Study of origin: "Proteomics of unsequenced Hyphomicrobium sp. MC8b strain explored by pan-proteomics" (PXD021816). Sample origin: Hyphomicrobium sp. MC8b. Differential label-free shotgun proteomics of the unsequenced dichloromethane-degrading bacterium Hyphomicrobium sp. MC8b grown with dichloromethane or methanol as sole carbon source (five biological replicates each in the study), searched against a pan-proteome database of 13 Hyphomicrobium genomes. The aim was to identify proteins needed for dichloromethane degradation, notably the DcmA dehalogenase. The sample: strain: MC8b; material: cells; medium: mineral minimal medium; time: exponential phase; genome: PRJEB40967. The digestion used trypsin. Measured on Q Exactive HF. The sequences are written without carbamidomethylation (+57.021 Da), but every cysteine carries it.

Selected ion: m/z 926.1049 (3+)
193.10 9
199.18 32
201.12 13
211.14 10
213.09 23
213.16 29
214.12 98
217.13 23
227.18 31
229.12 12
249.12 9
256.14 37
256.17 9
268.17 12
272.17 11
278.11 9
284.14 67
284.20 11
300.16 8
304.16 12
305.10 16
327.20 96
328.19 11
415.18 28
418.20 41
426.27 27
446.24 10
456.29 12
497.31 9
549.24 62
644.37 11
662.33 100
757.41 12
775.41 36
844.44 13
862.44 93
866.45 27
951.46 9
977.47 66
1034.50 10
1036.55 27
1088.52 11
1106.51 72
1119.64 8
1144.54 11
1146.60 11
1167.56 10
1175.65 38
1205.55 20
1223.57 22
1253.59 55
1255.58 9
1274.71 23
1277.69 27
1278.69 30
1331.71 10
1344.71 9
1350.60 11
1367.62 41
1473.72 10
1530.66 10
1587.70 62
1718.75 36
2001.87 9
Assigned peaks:
199.18	internal-IL-CO
201.12	internal-SI
213.16	internal-VL
214.12	b2
227.18	internal-IL
256.14	internal-PW-CO
278.11	internal-YN
284.14	internal-PW
284.20	internal-LVA
304.16	y2
327.20	b3
415.18	internal-MPW
418.20	y3
426.27	b4
497.31	b5
549.24	y4
644.37	b6
662.33	y5
757.41	b7-H2O
775.41	b7
844.44	y7-H2O
862.44	y7
977.47	y8
1088.52	y9-H2O
1106.51	y9
1253.59	y10
1350.60	y11-NH3
1367.62	y11
1530.66	y12
1587.70	y13
1718.75	y14
2001.87	b17
Plausible peptides:
- NVLVAFMPWMGYNFEDSILMNER (99%)
PTMs: none | Elemental formula: C126H186N30O35S3 | Error: +2.5 ppm | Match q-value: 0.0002